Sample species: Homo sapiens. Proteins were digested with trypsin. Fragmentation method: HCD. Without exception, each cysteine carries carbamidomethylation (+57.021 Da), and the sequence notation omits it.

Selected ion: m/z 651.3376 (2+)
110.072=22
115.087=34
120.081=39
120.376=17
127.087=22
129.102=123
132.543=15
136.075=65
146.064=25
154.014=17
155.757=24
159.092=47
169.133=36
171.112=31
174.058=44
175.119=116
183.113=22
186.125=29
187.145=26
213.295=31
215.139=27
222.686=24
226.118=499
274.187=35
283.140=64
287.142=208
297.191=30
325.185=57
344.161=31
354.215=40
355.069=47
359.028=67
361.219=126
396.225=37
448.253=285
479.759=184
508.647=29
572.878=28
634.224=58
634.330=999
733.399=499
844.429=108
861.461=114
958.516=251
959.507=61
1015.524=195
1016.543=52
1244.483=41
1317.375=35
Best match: [+42.0106]-MLGPQVWSSVR [99%]
Modified residues: acetylation on the N-terminus | Chemical formula: C58H92N16O16S | Calculated mass: 1300.6598 Da | Share of listed intensity explained: 79% | Backbone bonds with an ion: 10 of 10 | Taxon: Homo sapiens
Labelled peaks: a1 146.06 | imm(W) 159.09 | internal LG 171.11 | b1 174.06 | y1 175.12 | internal PQ 226.12 | y2 274.19 | internal GPQ 283.14 | b2 287.14 | internal PQV 325.19 | b3 344.16 | y3 361.22 | internal LGPQ 396.23 | y4 448.25 | y8++ 479.76 | y5 634.33 | y6 733.40 | y7-NH3 844.43 | y7 861.46 | y8 958.52 | y9 1015.52